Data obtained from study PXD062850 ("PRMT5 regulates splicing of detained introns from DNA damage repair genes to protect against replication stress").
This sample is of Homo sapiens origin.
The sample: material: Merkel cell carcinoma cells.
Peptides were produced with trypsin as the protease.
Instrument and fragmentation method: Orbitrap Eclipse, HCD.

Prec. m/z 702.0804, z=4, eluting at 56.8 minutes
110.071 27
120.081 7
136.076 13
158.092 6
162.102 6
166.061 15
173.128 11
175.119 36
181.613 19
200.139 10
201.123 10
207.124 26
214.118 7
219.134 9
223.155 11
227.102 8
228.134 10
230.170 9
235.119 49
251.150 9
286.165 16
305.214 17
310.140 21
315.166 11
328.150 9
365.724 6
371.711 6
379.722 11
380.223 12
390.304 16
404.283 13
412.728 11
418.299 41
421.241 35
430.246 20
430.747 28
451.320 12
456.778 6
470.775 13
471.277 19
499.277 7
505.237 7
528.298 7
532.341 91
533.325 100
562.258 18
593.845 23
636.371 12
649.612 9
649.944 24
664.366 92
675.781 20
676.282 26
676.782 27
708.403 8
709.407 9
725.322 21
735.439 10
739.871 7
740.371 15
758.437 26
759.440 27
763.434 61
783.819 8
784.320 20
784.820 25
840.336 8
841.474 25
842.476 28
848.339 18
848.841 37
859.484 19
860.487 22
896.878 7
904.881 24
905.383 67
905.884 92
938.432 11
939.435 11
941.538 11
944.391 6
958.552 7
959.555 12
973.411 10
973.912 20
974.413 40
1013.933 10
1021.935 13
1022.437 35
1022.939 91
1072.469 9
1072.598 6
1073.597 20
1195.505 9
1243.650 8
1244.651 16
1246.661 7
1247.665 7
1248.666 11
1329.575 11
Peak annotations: 533.325 b2; 664.366 b3; 763.434 b4; 418.299 b1; 974.413 y18++ 2nd isotope; 175.119 y1; 842.476 b5-H2O; 110.071 imm(H); 904.881 y17++; 860.487 b5; 725.322 y7; 973.912 y18++ isotope; 848.339 y16++; 562.258 y6; 305.214 intact tag; 390.304 a1; 1021.935 y19++; 136.076 imm(Y); 636.371 a3; 939.435 y10 isotope; 938.432 y10; 735.439 a4; 973.411 y18++; 783.819 y15++; 214.118 int(GGV); 505.237 y5; 499.277 b6++; 158.092 y1-NH3
Top hit: [TMTpro]-LDMVPHLETDMMQGGVYGSGGER with a sodium ion in place of a proton (+21.982 Da) (unlocalised) - probable
Protein's organism: Homo sapiens | Neutral mass: 2804.292 Da